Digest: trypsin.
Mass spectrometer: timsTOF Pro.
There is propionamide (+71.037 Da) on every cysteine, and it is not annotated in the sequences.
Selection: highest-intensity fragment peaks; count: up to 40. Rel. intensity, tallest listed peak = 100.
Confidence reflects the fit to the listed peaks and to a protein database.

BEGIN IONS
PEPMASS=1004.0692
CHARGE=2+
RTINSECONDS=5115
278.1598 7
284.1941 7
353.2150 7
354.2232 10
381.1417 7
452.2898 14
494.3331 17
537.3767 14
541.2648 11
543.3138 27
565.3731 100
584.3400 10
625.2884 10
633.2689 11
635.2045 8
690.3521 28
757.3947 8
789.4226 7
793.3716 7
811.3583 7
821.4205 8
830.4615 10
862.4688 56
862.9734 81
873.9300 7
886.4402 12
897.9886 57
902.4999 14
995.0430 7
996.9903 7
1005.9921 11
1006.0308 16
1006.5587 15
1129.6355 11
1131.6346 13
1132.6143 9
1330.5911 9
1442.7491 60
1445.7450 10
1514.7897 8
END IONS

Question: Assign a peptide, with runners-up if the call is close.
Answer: LVAPLAPDTQVLVM(+15.99)PLADK
Assignment confidence: high, 99%

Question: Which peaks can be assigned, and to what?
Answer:
543.31: y5
690.35: y6 +M(+15.99)
789.42: y7 +V
902.50: y8 +L
1129.64: y10 +QV
1442.75: y13 +PDT
757.39: y14^2+ +A
862.47: y16^2+ +PL
897.99: y17^2+ +A
284.19: b3 +LVA
494.33: b5 +PL
565.37: b6 +A
1006.56: b10
537.38: a6
995.04: prec-18^2+
541.26: int PDTQV
862.97: y16^2+ 13C